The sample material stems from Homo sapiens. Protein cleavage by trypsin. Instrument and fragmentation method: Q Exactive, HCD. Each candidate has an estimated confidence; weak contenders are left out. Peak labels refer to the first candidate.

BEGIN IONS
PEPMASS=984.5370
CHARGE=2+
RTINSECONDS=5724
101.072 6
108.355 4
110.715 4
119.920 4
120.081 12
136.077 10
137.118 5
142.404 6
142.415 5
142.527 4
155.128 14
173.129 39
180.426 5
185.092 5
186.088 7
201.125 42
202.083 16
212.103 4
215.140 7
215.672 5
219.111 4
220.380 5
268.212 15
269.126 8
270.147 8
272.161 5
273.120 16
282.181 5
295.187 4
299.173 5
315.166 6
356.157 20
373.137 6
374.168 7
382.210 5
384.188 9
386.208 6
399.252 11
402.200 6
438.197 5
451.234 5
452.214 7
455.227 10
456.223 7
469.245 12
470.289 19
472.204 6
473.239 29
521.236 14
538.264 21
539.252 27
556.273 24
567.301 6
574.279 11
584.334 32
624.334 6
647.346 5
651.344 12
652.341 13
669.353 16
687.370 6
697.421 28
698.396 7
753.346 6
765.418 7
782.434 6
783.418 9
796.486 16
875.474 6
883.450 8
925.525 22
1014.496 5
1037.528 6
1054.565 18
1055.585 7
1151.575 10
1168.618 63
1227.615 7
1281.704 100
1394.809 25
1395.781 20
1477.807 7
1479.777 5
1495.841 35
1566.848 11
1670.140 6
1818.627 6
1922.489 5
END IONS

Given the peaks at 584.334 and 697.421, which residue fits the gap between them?
Between the peaks lies a gap of 113.087, matching leucine or isoleucine (L/I), for which the residue mass is 113.084.

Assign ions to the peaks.
155.128 y1
268.212 y2
399.252 y3
470.289 y4
584.334 y5
697.421 y6
796.486 y7
925.525 y8
1054.565 y9
1168.618 y10
1281.704 y11
1495.841 y13
1566.848 y14
201.125 b2
402.200 b4
473.239 b5
574.279 b6
687.370 b7
137.118 y1-H2O
567.301 y5-NH3
1151.575 y10-NH3
1477.807 y13-H2O
875.474 y16-H2O^2+
270.147 b3-H2O
384.188 b4-H2O
455.227 b5-H2O
556.273 b6-H2O
669.353 b7-H2O
782.434 b8-H2O
783.418 b8-NH3
173.129 a2
186.088 internal NA
202.083 internal SN
215.140 internal TI
273.120 internal SNA
299.173 internal LNA
315.166 internal LSN
373.137 internal NEE
374.168 internal SNAT
386.208 internal LSNA
472.204 internal NEEV

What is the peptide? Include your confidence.
* SLSNATIINEEVLNAMLK[Label:13C(6)15N(2)] (confidence 99%)